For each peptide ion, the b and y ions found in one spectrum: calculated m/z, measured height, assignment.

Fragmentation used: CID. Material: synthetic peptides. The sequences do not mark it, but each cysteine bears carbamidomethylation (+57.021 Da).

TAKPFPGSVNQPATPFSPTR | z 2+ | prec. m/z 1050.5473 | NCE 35
m/z:301.187; intensity:1; annotation:b_3 | m/z:373.219; intensity:9; annotation:y_3 | m/z:398.240; intensity:3; annotation:b_4 | m/z:460.251; intensity:6; annotation:y_4 | m/z:545.308; intensity:22; annotation:b_5 |
m/z:551.288; intensity:2; annotation:y_10^2 | m/z:564.296; intensity:1; annotation:b_11^2 | m/z:607.320; intensity:4; annotation:y_5 | m/z:608.309; intensity:1; annotation:y_11^2 | m/z:642.361; intensity:3; annotation:b_6 |
m/z:648.341; intensity:2; annotation:b_13^2 | m/z:657.844; intensity:1; annotation:y_12^2 | m/z:698.865; intensity:1; annotation:b_14^2 | m/z:699.382; intensity:4; annotation:b_7 | m/z:701.360; intensity:1; annotation:y_13^2 |
m/z:704.373; intensity:84; annotation:y_6 | m/z:747.391; intensity:1; annotation:b_15^2 | m/z:778.397; intensity:98; annotation:y_15^2 | m/z:786.414; intensity:3; annotation:b_8 | m/z:805.420; intensity:14; annotation:y_7 |
m/z:851.931; intensity:18; annotation:y_16^2 | m/z:864.441; intensity:2; annotation:b_17^2 | m/z:876.457; intensity:6; annotation:y_8 | m/z:885.483; intensity:10; annotation:b_9 | m/z:900.457; intensity:100; annotation:y_17^2 |
m/z:963.491; intensity:1; annotation:b_19^2 | m/z:964.505; intensity:88; annotation:y_18^2 | m/z:973.510; intensity:94; annotation:y_9 | m/z:999.526; intensity:10; annotation:b_10 | m/z:1101.569; intensity:12; annotation:y_10 |
m/z:1127.584; intensity:24; annotation:b_11 | m/z:1215.612; intensity:36; annotation:y_11 | m/z:1224.637; intensity:4; annotation:b_12 | m/z:1295.674; intensity:7; annotation:b_13 | m/z:1314.680; intensity:11; annotation:y_12 |
m/z:1396.722; intensity:23; annotation:b_14 | m/z:1401.712; intensity:7; annotation:y_13 | m/z:1458.734; intensity:6; annotation:y_14 | m/z:1493.775; intensity:1; annotation:b_15 | m/z:1555.786; intensity:94; annotation:y_15 |
m/z:1640.843; intensity:4; annotation:b_16 | m/z:1702.855; intensity:5; annotation:y_16 | m/z:1727.875; intensity:3; annotation:b_17 | m/z:1799.907; intensity:45; annotation:y_17 | m/z:1824.928; intensity:1; annotation:b_18 |
m/z:1925.976; intensity:2; annotation:b_19 | m/z:1928.002; intensity:1; annotation:y_18

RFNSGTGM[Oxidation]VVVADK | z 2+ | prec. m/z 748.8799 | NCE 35
m/z:262.140; intensity:37; annotation:y_2 | m/z:304.177; intensity:6; annotation:b_2 | m/z:333.177; intensity:46; annotation:y_3 | m/z:389.212; intensity:20; annotation:y_7^2 | m/z:418.220; intensity:11; annotation:b_3 |
m/z:432.245; intensity:42; annotation:y_4 | m/z:434.193; intensity:16; annotation:b_8^2 | m/z:468.247; intensity:11; annotation:y_9^2 | m/z:496.758; intensity:9; annotation:y_10^2 | m/z:505.252; intensity:14; annotation:b_4 |
m/z:531.314; intensity:37; annotation:y_5 | m/z:533.261; intensity:26; annotation:b_10^2 | m/z:540.274; intensity:26; annotation:y_11^2 | m/z:562.273; intensity:21; annotation:b_5 | m/z:582.795; intensity:47; annotation:b_11^2 |
m/z:597.295; intensity:12; annotation:y_12^2 | m/z:618.314; intensity:100; annotation:b_12^2 | m/z:630.382; intensity:16; annotation:y_6 | m/z:663.321; intensity:28; annotation:b_6 | m/z:675.827; intensity:69; annotation:b_13^2 |
m/z:720.342; intensity:48; annotation:b_7 | m/z:777.417; intensity:8; annotation:y_7 | m/z:834.439; intensity:8; annotation:y_8 | m/z:867.378; intensity:18; annotation:b_8 | m/z:935.487; intensity:7; annotation:y_9 |
m/z:966.446; intensity:51; annotation:b_9 | m/z:992.508; intensity:13; annotation:y_10 | m/z:1065.515; intensity:86; annotation:b_10 | m/z:1079.540; intensity:15; annotation:y_11 | m/z:1164.583; intensity:82; annotation:b_11 |
m/z:1193.583; intensity:10; annotation:y_12 | m/z:1235.620; intensity:57; annotation:b_12 | m/z:1340.651; intensity:11; annotation:y_13 | m/z:1350.647; intensity:87; annotation:b_13

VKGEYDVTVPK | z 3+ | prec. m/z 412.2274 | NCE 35
m/z:147.113; intensity:1; annotation:y_1 | m/z:172.121; intensity:1; annotation:y_3^2 | m/z:207.621; intensity:1; annotation:b_4^2 | m/z:222.644; intensity:11; annotation:y_4^2 | m/z:228.171; intensity:5; annotation:b_2 |
m/z:244.166; intensity:18; annotation:y_2 | m/z:272.179; intensity:19; annotation:y_5^2 | m/z:285.192; intensity:1; annotation:b_3 | m/z:289.153; intensity:4; annotation:b_5^2 | m/z:329.692; intensity:3; annotation:y_6^2 |
m/z:343.234; intensity:24; annotation:y_3 | m/z:346.666; intensity:33; annotation:b_6^2 | m/z:396.200; intensity:58; annotation:b_7^2 | m/z:411.224; intensity:1; annotation:y_7^2 | m/z:414.235; intensity:1; annotation:b_4 |
m/z:444.282; intensity:100; annotation:y_4 | m/z:446.724; intensity:8; annotation:b_8^2 | m/z:475.745; intensity:1; annotation:y_8^2 | m/z:496.258; intensity:2; annotation:b_9^2 | m/z:504.256; intensity:3; annotation:y_9^2 |
m/z:543.350; intensity:15; annotation:y_5 | m/z:568.303; intensity:5; annotation:y_10^2 | m/z:577.298; intensity:6; annotation:b_5 | m/z:658.377; intensity:4; annotation:y_6 | m/z:692.325; intensity:33; annotation:b_6 |
m/z:791.393; intensity:7; annotation:b_7 | m/z:821.440; intensity:1; annotation:y_7 | m/z:892.441; intensity:1; annotation:b_8 | m/z:991.509; intensity:1; annotation:b_9

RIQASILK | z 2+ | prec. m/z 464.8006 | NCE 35
m/z:147.113; intensity:14; annotation:y_1 | m/z:260.197; intensity:19; annotation:y_2 | m/z:270.192; intensity:3; annotation:b_2 | m/z:278.664; intensity:2; annotation:b_5^2 | m/z:335.206; intensity:1; annotation:b_6^2 |
m/z:373.281; intensity:3; annotation:y_3 | m/z:391.748; intensity:1; annotation:b_7^2 | m/z:398.251; intensity:3; annotation:b_3 | m/z:460.313; intensity:1; annotation:y_4 | m/z:469.288; intensity:1; annotation:b_4 |
m/z:531.350; intensity:2; annotation:y_5 | m/z:556.320; intensity:13; annotation:b_5 | m/z:659.409; intensity:1; annotation:y_6 | m/z:669.404; intensity:88; annotation:b_6 | m/z:772.493; intensity:4; annotation:y_7 |
m/z:782.488; intensity:100; annotation:b_7

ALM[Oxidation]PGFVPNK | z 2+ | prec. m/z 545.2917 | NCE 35
m/z:185.128; intensity:1; annotation:b_2 | m/z:261.156; intensity:1; annotation:y_2 | m/z:331.187; intensity:1; annotation:y_6^2 | m/z:332.164; intensity:23; annotation:b_3 | m/z:358.208; intensity:20; annotation:y_3 |
m/z:429.217; intensity:1; annotation:b_4 | m/z:453.231; intensity:43; annotation:y_8^2 | m/z:457.277; intensity:8; annotation:y_4 | m/z:486.238; intensity:1; annotation:b_5 | m/z:509.773; intensity:1; annotation:y_9^2 |
m/z:604.345; intensity:1; annotation:y_5 | m/z:633.307; intensity:7; annotation:b_6 | m/z:661.367; intensity:1; annotation:y_6 | m/z:732.375; intensity:22; annotation:b_7 | m/z:758.420; intensity:100; annotation:y_7 |
m/z:829.428; intensity:1; annotation:b_8 | m/z:905.455; intensity:7; annotation:y_8 | m/z:943.471; intensity:1; annotation:b_9 | m/z:1018.539; intensity:1; annotation:y_9